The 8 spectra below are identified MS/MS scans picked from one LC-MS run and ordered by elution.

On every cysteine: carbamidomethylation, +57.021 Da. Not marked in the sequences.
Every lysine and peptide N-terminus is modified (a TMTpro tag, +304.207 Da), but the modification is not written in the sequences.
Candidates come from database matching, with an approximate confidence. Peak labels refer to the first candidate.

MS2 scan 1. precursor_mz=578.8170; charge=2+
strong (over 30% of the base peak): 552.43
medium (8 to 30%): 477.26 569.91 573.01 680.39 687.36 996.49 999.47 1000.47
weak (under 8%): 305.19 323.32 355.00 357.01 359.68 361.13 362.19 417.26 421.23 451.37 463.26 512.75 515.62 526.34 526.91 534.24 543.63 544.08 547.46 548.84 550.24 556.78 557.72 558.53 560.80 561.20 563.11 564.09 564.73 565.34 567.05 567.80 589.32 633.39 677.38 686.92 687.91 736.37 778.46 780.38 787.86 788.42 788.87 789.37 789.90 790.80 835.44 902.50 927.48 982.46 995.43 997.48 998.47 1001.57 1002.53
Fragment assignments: 680.39 = y6, 477.26 = b2, 677.38 = b4, 778.46 = b5, 835.44 = b6, 982.46 = b7, 361.13 = y3-H2O, 569.91 = parent-H2O²⁺
Top hit: GDTVTGFR
ID confidence: 98%
Lower-ranked matches: none close

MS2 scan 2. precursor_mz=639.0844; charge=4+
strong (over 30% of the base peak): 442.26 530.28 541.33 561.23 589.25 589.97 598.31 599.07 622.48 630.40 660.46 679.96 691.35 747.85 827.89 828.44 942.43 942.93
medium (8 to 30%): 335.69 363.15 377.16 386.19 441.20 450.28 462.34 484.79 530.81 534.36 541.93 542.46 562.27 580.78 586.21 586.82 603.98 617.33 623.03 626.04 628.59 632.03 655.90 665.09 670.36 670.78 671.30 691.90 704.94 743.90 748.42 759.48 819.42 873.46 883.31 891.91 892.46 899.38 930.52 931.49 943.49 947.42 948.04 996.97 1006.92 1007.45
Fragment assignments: 363.15 = y3, 462.34 = y4, 561.23 = y5, 660.46 = y6, 759.48 = y7, 873.46 = y8, 930.52 = y9, 534.36 = y10²⁺, 598.31 = y11²⁺, 655.90 = y12²⁺, 691.35 = y13²⁺, 747.85 = y14²⁺, 827.89 = y15²⁺, 891.91 = y16²⁺, 942.43 = y17²⁺, 1006.92 = y18²⁺, 442.26 = b1, 541.33 = b2, 670.36 = b3, 335.69 = b3²⁺, 386.19 = b4²⁺, 899.38 = b5, 450.28 = b5²⁺, 530.28 = b6²⁺, 586.82 = b7²⁺, 622.48 = b8²⁺, 679.96 = b9²⁺, 743.90 = b10²⁺, 947.42 = b14²⁺, 996.97 = b15²⁺, 562.27 = y5+i, 931.49 = y9+i
Top hit: HVETQCLADQHGNVVVVSTR
ID confidence: 99%
Lower-ranked matches: none close

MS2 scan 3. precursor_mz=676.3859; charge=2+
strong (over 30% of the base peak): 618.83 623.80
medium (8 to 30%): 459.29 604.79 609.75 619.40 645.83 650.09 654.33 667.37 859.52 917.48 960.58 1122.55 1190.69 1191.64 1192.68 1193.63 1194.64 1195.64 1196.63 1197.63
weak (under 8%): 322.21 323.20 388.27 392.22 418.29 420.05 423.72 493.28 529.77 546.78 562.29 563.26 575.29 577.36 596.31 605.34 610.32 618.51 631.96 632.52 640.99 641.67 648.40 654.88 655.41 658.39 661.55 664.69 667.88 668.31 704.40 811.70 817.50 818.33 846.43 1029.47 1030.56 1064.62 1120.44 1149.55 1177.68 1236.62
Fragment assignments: 577.36 = y5, 648.40 = y6, 859.52 = y8, 960.58 = y9, 392.22 = b1, 493.28 = b2, 704.40 = b4, 846.43 = b6, 917.48 = b7, 1064.62 = b8, 1177.68 = b9, 418.29 = y3-NH3, 562.29 = a3, 667.37 = parent-H2O²⁺
Top hit: STPNAAAFLR
ID confidence: 90%
Lower-ranked matches: none close

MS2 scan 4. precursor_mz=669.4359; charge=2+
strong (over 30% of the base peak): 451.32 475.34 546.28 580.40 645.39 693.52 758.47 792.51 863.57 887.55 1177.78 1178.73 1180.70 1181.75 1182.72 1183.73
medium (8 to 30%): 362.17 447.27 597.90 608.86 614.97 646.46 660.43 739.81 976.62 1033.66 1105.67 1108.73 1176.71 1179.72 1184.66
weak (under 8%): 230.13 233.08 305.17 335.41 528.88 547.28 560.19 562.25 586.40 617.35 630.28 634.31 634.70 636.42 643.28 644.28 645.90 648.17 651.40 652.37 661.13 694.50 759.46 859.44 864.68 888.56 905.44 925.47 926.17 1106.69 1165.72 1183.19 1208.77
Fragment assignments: 451.32 = y1, 580.40 = y2, 693.52 = y3, 792.51 = y4, 863.57 = y5, 976.62 = y6, 362.17 = b1, 475.34 = b2, 546.28 = b3, 645.39 = b4, 758.47 = b5, 887.55 = b6, 447.27 = a2, 660.43 = parent-H2O²⁺, 547.28 = b3+i, 694.50 = y3+i, 759.46 = b5+i, 864.68 = y5+i, 888.56 = b6+i
Top hit: GIAVLEK
ID confidence: 99%
Lower-ranked matches: none close

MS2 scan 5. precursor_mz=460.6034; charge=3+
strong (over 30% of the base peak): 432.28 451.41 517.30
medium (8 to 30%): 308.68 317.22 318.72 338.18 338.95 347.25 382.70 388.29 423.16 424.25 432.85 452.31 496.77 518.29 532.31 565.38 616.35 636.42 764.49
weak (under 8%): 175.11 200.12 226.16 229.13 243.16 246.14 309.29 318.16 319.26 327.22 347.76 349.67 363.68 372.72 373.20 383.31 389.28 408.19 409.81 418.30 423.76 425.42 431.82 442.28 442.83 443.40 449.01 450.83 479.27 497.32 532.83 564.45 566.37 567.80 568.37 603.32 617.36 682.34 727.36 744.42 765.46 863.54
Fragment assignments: 175.11 = y1, 246.14 = y2, 317.22 = y3, 388.29 = y4, 517.30 = y5, 616.35 = y6, 308.68 = y6²⁺, 744.42 = y7, 372.72 = y7²⁺, 408.19 = y8²⁺, 418.30 = b1, 565.38 = b2, 636.42 = b3, 318.72 = b3²⁺, 764.49 = b4, 863.54 = b5, 432.28 = b5²⁺, 496.77 = b6²⁺, 532.31 = b7²⁺, 567.80 = b8²⁺, 603.32 = b9²⁺, 229.13 = y2-NH3, 389.28 = y4+i, 518.29 = y5+i, 566.37 = b2+i, 617.36 = y6+i, 765.46 = b4+i
Top hit: LFAQVEAAAR
ID confidence: 99%
Lower-ranked matches: none close

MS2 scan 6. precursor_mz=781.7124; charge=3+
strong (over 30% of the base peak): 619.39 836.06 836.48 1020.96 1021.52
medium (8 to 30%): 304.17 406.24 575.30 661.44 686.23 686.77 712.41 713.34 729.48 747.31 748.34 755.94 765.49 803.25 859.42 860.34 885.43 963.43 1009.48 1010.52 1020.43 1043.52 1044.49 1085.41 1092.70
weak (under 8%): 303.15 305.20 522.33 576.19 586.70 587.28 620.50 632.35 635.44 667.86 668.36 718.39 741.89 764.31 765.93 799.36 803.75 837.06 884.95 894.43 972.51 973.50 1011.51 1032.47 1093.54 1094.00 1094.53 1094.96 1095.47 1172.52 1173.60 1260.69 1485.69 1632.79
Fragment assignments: 304.17 = y2, 575.30 = y5, 712.41 = y6, 859.42 = y7, 972.51 = y8, 1043.52 = y9, 522.33 = y9²⁺, 667.86 = y11²⁺, 799.36 = y13²⁺, 406.24 = b1, 632.35 = b3, 747.31 = b4, 894.43 = b5, 1009.48 = b6, 1172.52 = b7, 686.77 = b9²⁺, 884.95 = b12²⁺, 963.43 = b14²⁺, 1020.96 = b15²⁺, 1085.41 = b16²⁺, 576.19 = y5+i, 713.34 = y6+i, 748.34 = b4+i, 860.34 = y7+i, 1010.52 = b6+i, 1044.49 = y9+i, 1173.60 = b7+i
Top hit: TPEDFDYQALFHGVDER
ID confidence: 99%
Lower-ranked matches: none close

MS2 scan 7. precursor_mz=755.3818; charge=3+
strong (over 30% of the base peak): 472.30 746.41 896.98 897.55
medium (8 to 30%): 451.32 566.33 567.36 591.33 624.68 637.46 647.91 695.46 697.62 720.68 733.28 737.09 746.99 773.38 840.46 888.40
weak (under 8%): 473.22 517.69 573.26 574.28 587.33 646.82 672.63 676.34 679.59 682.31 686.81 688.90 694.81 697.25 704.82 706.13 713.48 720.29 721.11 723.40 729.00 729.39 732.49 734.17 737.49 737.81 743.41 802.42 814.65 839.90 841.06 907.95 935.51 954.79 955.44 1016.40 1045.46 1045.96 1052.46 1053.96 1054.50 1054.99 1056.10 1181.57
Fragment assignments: 472.30 = y4, 587.33 = y5, 773.38 = y6, 888.40 = y7, 1016.40 = y8, 624.68 = b8²⁺, 688.90 = b9²⁺, 746.41 = b10²⁺, 896.98 = b12²⁺, 473.22 = y4+i
Top hit: RELMAELTQDWDPAER
ID confidence: 99%
Lower-ranked matches: none close

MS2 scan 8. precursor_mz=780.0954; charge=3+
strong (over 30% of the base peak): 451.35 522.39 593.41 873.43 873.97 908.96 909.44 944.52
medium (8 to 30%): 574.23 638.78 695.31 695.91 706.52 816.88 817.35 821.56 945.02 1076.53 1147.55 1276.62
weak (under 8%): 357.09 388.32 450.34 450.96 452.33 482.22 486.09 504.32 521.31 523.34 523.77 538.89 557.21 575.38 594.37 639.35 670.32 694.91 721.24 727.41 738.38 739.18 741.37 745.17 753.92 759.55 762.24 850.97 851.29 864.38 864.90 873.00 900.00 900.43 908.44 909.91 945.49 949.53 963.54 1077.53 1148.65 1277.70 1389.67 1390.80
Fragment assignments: 451.35 = y1, 522.39 = y2, 593.41 = y3, 706.52 = y4, 821.56 = y5, 949.53 = y6, 963.54 = b6, 1076.53 = b7, 1147.55 = b8, 574.23 = b8²⁺, 1276.62 = b9, 638.78 = b9²⁺, 1389.67 = b10, 695.31 = b10²⁺, 759.55 = b11²⁺, 816.88 = b12²⁺, 873.43 = b13²⁺, 908.96 = b14²⁺, 944.52 = b15²⁺, 504.32 = y2-H2O, 900.00 = b14-H2O²⁺, 452.33 = y1+i, 523.34 = y2+i, 594.37 = y3+i, 1077.53 = b7+i, 1148.65 = b8+i, 1277.70 = b9+i, 1390.80 = b10+i
Top hit: QSDEQALAELQDLAAK
ID confidence: 99%
Lower-ranked matches: none close

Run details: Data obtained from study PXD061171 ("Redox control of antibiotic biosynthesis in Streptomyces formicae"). Sample from Streptomyces formicae. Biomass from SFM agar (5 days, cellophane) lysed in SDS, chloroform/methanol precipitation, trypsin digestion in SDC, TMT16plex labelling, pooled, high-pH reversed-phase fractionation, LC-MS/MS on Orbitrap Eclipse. Recorded for this sample: material: whole-cell biomass; medium: SFM agar; time: 5 days growth. Peptides were generated by digestion with trypsin. Instrument and fragmentation method: Orbitrap Eclipse, CID. Fragment masses are of low resolution, good to about 0.5 m/z.